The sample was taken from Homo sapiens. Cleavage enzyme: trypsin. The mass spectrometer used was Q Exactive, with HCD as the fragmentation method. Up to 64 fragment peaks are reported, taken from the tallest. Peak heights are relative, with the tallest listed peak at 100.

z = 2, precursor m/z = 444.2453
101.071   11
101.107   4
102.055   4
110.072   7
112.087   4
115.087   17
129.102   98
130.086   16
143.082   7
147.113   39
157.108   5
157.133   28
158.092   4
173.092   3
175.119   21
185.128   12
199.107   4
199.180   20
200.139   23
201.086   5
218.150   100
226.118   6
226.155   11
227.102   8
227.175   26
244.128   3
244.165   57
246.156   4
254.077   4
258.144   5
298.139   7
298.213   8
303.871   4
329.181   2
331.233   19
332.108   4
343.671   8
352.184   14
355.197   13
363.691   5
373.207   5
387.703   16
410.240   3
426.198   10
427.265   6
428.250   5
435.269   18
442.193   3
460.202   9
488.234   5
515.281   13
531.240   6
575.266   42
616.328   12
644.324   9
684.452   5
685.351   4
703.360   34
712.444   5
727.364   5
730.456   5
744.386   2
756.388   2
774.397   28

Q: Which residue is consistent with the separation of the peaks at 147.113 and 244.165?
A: The gap is 97.052, which matches proline (P), residue mass 97.053.

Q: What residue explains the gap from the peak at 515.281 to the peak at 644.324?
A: The gap amounts to 129.043; the matching residue is glutamate (E) at residue mass 129.043.

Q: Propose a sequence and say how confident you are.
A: {"LAKSDEPK": "very high, 99%"}

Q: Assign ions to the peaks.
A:
imm K: 101.107
imm E: 102.055
y1-18: 129.102
y1-17: 130.086
y1: 147.113
a2: 157.133
b2: 185.128
y2-18: 226.155
y2: 244.165
b5(2+): 258.144
internal SDE: 332.108
y6-17(2+): 343.671
y6(2+): 352.184
y3-18: 355.197
y3: 373.207
y7(2+): 387.703
internal KSDE: 460.202
y4: 488.234
b5: 515.281
y5: 575.266
a6: 616.328
b6: 644.324
y6-18: 685.351
y6: 703.360
y7-18: 756.388
y7: 774.397

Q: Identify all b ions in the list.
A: b2, b5 and b6.

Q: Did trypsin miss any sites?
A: 1 (after K3).